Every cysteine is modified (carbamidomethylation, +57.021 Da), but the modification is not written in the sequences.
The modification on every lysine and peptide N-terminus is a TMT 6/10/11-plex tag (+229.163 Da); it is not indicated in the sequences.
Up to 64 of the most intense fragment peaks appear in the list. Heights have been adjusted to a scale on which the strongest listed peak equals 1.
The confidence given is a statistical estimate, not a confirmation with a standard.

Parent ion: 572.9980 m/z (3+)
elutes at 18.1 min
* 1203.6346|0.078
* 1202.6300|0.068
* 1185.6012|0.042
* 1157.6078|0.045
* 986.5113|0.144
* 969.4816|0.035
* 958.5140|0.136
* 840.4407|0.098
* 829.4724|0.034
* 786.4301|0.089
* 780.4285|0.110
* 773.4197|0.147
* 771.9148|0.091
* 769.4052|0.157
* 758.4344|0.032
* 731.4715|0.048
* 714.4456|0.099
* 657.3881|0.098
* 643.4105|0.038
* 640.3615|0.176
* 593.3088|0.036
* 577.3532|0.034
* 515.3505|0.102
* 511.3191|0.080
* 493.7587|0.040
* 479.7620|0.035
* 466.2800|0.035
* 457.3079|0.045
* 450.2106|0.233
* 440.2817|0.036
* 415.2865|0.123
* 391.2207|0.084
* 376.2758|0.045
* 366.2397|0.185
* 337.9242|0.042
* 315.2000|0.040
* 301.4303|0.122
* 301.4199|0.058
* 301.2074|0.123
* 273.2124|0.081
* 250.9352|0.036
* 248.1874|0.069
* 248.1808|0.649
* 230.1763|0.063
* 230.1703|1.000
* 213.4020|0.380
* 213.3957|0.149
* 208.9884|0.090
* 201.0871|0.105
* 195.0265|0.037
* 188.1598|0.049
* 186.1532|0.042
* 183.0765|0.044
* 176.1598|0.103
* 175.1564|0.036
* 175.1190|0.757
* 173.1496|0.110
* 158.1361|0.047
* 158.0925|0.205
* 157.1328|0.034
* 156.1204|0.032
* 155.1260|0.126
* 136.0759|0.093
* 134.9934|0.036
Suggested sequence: ARAEEAEAQKR
Est. probability: 99%
Mods: only the fixed ones | Elemental formula: C66[13C]8H127N21[15N]2O23 | Precursor error: +2.2 ppm | Bonds covered: 7 of 10 | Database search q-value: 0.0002 | Precursor neutral mass: 1715.972 Da | Residues the ladder does not order: A3-E4, A6-E7, A8-Q9
Peak labels: y1-NH3 at 158.0925 | y1 at 175.1190 | cleaved tag at 230.1703 | a1 at 273.2124 | b1 at 301.2074 | y4++ at 366.2397 | b2-NH3 at 440.2817 | b2 at 457.3079 | y6++ at 466.2800 | b7++ at 493.7587 | b3-NH3 at 511.3191 | y2-NH3 at 515.3505 | b9++ at 593.3088 | b4-NH3 at 640.3615 | y3-NH3 at 643.4105 | b4 at 657.3881 | y4-NH3 at 714.4456 | y4 at 731.4715 | a5 at 758.4344 | b5-NH3 at 769.4052 | b5 at 786.4301 | b6-NH3 at 840.4407 | a7 at 958.5140 | b7-NH3 at 969.4816 | b7 at 986.5113 | a9 at 1157.6078 | b9 at 1185.6012

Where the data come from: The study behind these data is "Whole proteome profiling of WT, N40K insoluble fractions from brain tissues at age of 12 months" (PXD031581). The analysed material came from Mus musculus. Sample conditions: run type: fraction series; material: hippocampus; time: 12 months of age; extract: RIPA-insoluble fraction (8 M urea, 2% SDS); tmt mix: wild type and N40K transgenic; fraction: 28. The sample was digested using trypsin. Measured on Q Exactive HF (HCD).